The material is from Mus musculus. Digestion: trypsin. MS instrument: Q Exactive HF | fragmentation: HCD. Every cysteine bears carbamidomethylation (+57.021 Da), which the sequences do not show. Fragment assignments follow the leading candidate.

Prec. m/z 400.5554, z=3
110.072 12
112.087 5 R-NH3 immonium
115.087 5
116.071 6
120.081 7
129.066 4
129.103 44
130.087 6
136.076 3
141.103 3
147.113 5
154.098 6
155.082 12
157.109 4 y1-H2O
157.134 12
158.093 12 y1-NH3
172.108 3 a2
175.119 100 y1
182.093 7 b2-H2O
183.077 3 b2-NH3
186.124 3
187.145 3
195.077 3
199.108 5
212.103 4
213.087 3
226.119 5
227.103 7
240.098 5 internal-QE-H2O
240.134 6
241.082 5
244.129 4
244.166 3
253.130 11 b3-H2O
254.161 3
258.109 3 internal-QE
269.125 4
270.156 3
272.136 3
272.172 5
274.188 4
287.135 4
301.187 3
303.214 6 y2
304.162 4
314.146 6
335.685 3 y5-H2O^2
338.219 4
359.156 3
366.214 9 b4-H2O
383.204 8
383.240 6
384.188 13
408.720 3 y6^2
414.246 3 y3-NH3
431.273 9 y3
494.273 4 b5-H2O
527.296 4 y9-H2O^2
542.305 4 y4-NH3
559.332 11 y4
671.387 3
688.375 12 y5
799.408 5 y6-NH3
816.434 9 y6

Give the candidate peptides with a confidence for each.
QAAIQEQQKR
Estimated probability: 99%
Not ruled out: none

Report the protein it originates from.
5-azacytidine induced gene 1 (Cep131, B1AXI9), residues 331 to 340.

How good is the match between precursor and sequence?
The theoretical m/z is 400.5546, which gives an error of +2.1 ppm.

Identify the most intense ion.
The signal at m/z 175.119 is annotated y1: the last residue (R), charge 1+.